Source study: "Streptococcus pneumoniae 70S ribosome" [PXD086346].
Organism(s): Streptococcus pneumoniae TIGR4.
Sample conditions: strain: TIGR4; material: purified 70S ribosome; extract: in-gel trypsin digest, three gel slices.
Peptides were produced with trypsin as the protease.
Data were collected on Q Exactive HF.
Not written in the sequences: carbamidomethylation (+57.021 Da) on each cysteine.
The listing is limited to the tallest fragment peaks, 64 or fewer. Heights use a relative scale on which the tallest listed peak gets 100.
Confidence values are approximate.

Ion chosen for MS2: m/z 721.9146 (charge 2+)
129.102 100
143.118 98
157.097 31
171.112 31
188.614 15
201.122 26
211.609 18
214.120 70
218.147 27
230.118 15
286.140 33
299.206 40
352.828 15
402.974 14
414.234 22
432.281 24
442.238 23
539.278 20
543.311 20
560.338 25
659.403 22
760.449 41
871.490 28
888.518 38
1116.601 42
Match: GVGIDIQTVQTIAK (very high)
Error: +0.4 ppm | Bonds covered: 9 of 13 | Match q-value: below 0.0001 | From protein: Uridylate kinase (pyrH, Q97R83) | Observed mass: 1441.815 Da
Fragment matches: 129.102 = a2; 143.118 = int GI-CO; 157.097 = b2; 171.112 = int GI; 201.122 = y2-NH3; 214.120 = b3; 218.147 = y2; 286.140 = int GID; 414.234 = a5; 432.281 = y4; 442.238 = b5; 543.311 = y5-NH3; 560.338 = y5; 659.403 = y6; 760.449 = y7; 871.490 = y8-NH3; 888.518 = y8